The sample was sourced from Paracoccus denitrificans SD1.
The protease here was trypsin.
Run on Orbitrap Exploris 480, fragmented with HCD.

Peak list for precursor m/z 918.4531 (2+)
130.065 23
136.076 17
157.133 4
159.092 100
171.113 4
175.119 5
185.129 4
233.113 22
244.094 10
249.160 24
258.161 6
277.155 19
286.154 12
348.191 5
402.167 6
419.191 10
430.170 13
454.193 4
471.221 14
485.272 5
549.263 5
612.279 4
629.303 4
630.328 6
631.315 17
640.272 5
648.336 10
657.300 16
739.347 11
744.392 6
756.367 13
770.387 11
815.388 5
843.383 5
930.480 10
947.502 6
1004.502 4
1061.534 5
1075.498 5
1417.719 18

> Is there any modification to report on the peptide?
Modifications to report: none.

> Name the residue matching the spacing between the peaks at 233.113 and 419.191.
The gap comes to 186.078. The residue that fits is tryptophan (W), residue mass 186.079.

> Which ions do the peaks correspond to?
- 233.113: y2
- 419.191: y3
- 1075.498: y9
- 277.155: b2
- 348.191: b3
- 549.263: b5
- 648.336: b6
- 947.502: b8
- 1004.502: b9
- 1061.534: b10
- 1417.719: b13
- 630.328: b6-H2O
- 631.315: b6-NH3
- 744.392: b7-NH3
- 930.480: b8-NH3
- 249.160: a2
- 157.133: internal IA-CO
- 171.113: internal GL
- 185.129: internal IA
- 244.094: internal NE
- 258.161: internal WV-CO
- 286.154: internal WV
- 430.170: internal NEW
- 136.076: imm(Y)
- 159.092: imm(W)

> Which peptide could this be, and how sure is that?
YIANSVLWGGLNEWVD
Match probability: 0.99

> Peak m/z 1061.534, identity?
m/z 1061.534: b10, the first 10 residues (YIANSVLWGG), charge 1+.

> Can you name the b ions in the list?
b2, b3, b5, b6, b8, b9, b10 and b13.